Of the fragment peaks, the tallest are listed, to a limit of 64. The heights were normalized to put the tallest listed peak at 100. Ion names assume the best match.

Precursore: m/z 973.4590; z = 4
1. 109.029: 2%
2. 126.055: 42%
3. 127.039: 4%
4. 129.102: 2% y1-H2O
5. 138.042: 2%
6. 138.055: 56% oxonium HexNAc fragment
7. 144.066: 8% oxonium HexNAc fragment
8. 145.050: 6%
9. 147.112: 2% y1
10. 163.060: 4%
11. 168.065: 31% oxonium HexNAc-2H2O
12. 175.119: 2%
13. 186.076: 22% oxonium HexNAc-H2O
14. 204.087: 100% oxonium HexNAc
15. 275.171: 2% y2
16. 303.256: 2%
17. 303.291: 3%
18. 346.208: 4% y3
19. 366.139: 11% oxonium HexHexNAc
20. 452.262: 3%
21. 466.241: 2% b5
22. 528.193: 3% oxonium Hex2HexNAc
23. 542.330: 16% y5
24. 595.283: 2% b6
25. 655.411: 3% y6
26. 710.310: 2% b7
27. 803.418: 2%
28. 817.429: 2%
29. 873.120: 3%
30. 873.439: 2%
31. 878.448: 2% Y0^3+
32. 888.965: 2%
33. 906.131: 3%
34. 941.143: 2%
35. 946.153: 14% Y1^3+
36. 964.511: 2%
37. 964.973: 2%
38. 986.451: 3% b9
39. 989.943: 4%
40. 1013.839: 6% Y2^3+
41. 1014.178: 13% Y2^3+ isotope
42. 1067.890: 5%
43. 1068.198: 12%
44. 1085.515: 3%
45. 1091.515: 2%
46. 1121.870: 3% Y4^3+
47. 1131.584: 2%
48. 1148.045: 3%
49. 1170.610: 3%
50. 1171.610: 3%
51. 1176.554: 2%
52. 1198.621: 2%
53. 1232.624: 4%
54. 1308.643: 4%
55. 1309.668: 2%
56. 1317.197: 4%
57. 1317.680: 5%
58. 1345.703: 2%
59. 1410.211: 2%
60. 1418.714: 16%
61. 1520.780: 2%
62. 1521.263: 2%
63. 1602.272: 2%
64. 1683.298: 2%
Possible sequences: {"GSALHEDIYVLHEN[+1257.4494]GTLEIPVAQK": "90%"}
Molecular formula: C165H264N34O73
Calculated mass: 3889.7991 Da
Mass error: +2.0 ppm
Precursor neutral mass: 3889.807 Da

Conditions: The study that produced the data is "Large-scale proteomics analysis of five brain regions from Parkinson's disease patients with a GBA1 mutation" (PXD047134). Sample from Homo sapiens. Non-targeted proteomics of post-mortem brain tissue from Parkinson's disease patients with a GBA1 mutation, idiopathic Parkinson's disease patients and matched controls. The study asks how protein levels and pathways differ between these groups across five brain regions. Experimental condition: material: brain tissue; clinical group: idiopathic Parkinson's disease. Digestion protease: trypsin. The instrument in this experiment was Q Exactive HF; ions were fragmented by HCD.